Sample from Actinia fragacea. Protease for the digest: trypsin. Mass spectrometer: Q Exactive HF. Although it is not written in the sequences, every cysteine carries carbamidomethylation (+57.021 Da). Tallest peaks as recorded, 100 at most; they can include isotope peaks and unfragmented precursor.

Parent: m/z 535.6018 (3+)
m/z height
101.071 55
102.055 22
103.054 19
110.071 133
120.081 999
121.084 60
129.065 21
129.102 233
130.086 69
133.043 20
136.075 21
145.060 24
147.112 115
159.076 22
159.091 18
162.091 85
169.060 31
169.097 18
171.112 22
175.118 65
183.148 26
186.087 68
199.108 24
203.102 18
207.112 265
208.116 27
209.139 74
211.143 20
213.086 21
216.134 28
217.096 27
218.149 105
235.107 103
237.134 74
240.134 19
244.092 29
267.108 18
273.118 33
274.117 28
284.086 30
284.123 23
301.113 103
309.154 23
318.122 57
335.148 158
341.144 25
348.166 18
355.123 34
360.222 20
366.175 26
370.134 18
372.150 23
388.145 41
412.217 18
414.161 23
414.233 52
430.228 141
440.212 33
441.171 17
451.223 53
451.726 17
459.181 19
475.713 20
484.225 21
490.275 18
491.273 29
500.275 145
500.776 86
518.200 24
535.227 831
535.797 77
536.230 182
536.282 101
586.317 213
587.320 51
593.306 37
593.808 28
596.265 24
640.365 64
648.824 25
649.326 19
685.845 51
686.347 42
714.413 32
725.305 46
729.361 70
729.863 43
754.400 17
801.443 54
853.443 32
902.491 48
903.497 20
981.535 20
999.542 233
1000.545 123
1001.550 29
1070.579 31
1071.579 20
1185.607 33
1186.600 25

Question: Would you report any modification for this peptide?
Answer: Negative.

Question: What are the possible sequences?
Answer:
  FSGQDAPTSKPENVK (prob. 99%)

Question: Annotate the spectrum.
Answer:
- 147.112: y1 +K
- 360.222: y3 +NV
- 586.317: y5 +PE
- 714.413: y6 +K
- 801.443: y7 +S
- 902.491: y8 +T
- 999.542: y9 +P
- 500.275: y9^2
- 1070.579: y10 +A
- 1185.607: y11 +D
- 593.306: y11^2
- 685.845: y13^2 +GQ
- 729.361: y14^2 +S
- 235.107: b2 +FS
- 129.102: y1-H2O
- 130.086: y1-NH3
- 981.535: y9-H2O
- 491.273: y9-H2O^2
- 648.824: y12-NH3^2
- 217.096: b2-H2O
- 274.117: b3-H2O
- 207.112: a2
- 145.060: SG internal
- 169.097: AP internal
- 171.112: PT-CO internal
- 186.087: GQ internal
- 199.108: PT internal
- 216.134: SK internal
- 244.092: QD internal
- 273.118: SGQ internal
- 284.123: DAP internal
- 301.113: GQD internal
- 341.144: PEN internal
- 372.150: GQDA internal
- 388.145: SGQD internal
- 414.233: PTSK internal
- 440.212: PENV internal
- 101.071: imm(Q)
- 102.055: imm(E)
- 120.081: imm(F)
- 121.084: imm(F) M+1
- 208.116: a2 M+1
- 500.776: y9^2 M+1
- 587.320: y5 M+1
- 593.808: y11^2 M+1
- 649.326: y12-NH3^2 M+1
- 686.347: y13^2 M+1
- 729.863: y14^2 M+1
- 903.497: y8 M+1
- 1000.545: y9 M+1
- 1001.550: y9 M+2
- 1071.579: y10 M+1
- 1186.600: y11 M+1

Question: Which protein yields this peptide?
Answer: Fibronectin type III domain-containing protein-like (LOC116286544, A0A6P8GZP3, Actinia tenebrosa), residues 830 to 844 (other genes whose proteins hold it: 1).

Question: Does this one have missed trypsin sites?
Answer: No missed sites.

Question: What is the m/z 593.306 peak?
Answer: m/z 593.306: y11^2, the last 11 residues (DAPTSKPENVK), charge 2+.